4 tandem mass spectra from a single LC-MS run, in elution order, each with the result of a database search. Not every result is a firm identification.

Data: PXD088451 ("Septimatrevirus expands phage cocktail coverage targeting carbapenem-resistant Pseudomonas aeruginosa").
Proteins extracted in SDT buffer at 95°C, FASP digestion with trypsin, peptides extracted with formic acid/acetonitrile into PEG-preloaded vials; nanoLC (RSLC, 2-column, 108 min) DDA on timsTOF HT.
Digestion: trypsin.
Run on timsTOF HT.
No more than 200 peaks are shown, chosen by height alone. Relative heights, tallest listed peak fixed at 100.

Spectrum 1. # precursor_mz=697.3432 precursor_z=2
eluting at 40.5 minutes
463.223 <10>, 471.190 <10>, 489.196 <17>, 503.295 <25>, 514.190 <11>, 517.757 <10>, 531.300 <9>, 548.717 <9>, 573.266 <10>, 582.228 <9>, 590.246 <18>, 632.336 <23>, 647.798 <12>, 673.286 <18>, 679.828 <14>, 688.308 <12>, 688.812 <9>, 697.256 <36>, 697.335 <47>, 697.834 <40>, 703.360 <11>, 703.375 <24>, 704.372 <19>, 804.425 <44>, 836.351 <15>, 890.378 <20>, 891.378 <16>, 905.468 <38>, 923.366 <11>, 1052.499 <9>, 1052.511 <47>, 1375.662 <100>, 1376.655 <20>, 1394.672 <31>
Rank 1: (fo)-VTEMTTAELQSR (prob. 0.75); VT(fo)EMTTAELQSR (prob. 0.10)
Measured neutral mass: 1392.672 Da
Identified fragments (best match): 471.19 b_4-H2O, 489.20 b_4, 503.30 y_4, 590.25 b_5, 632.34 y_5, 673.29 b_6-H2O, 697.34 parent++, 697.83 parent++ M+1, 703.38 y_6, 704.37 y_6 M+1, 804.43 y_7, 905.47 y_8

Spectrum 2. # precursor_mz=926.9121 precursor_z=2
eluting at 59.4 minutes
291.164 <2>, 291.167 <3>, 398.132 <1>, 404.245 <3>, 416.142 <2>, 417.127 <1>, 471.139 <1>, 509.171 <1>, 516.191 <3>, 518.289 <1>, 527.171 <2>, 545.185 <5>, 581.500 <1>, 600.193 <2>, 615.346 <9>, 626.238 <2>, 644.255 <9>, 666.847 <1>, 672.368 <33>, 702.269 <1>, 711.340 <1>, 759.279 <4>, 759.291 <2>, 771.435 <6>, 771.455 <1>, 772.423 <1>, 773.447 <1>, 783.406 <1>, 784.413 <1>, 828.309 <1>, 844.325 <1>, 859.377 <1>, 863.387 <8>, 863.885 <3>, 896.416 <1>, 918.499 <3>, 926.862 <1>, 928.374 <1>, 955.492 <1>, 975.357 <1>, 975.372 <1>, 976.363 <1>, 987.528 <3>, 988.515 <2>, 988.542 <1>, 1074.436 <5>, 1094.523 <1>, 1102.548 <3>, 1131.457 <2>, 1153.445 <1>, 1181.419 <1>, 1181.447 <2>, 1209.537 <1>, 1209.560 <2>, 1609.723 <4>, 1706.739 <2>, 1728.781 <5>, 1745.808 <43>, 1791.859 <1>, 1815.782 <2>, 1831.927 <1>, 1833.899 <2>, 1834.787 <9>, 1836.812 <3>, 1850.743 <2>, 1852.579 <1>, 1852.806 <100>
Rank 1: no reliable match
Measured neutral mass: 1851.810 Da

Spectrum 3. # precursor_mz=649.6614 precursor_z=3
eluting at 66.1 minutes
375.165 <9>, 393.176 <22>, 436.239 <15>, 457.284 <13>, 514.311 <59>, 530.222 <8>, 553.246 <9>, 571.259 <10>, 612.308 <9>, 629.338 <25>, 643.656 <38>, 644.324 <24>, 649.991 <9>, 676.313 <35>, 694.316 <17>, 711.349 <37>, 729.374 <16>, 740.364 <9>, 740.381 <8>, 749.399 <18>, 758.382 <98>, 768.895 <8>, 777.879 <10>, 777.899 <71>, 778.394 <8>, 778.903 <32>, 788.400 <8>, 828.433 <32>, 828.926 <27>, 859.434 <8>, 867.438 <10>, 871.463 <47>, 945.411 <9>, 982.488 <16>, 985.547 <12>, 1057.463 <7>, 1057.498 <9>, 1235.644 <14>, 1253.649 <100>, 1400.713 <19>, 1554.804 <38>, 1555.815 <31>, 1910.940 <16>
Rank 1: QYTPGFPGDLIEDGPK(cam)R (prob. 0.70)
Measured neutral mass: 1945.962 Da
Identified fragments: 375.17 b_3-H2O, 393.18 b_3, 436.24 y_7++, 457.28 y_3, 514.31 y_4, 530.22 b_5-NH3, 612.31 y_5-NH3, 629.34 y_5, 643.66 parent-H2O+++, 676.31 b_6-H2O, 694.32 b_6, 729.37 y_13++, 740.36 y_6-H2O, 758.38 y_6, 768.90 y_14-H2O++, 777.90 y_14++, 778.39 y_14++ M+1, 828.43 y_15++, 871.46 y_7, 945.41 b_9-H2O, 1235.64 y_11-H2O, 1253.65 y_11, 1400.71 y_12, 1554.80 y_14, 1555.82 y_14 M+1

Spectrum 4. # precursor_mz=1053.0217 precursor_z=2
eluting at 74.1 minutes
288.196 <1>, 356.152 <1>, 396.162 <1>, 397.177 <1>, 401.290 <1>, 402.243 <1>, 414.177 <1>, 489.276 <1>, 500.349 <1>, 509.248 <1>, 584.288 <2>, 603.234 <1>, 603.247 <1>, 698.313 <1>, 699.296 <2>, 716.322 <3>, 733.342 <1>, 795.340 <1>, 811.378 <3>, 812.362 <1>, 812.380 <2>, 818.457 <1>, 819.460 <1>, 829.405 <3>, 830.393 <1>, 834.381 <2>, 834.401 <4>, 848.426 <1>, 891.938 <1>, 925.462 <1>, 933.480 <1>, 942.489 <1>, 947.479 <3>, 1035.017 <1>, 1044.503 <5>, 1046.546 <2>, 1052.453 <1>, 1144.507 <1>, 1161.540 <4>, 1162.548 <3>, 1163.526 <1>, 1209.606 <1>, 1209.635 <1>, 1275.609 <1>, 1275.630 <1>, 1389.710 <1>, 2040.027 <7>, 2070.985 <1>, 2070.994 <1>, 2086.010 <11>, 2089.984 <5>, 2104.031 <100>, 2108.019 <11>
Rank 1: TGTNNDILLDDN(deam)GNM(ox)VILR (prob. 0.40); TGTNNDILLDDNGN(deam)M(ox)VILR (prob. 0.10)
Measured neutral mass: 2104.029 Da
Identified fragments (best match): 356.15 b_4-H2O, 401.29 y_3, 500.35 y_4, 603.23 b_6, 698.31 b_7-H2O, 699.30 b_7-NH3, 716.32 b_7, 818.46 y_7, 819.46 y_7 M+1, 829.41 b_8, 925.46 b_9-NH3, 933.48 y_8, 942.49 b_9, 1044.50 parent-NH3++, 1163.53 y_10, 1389.71 y_12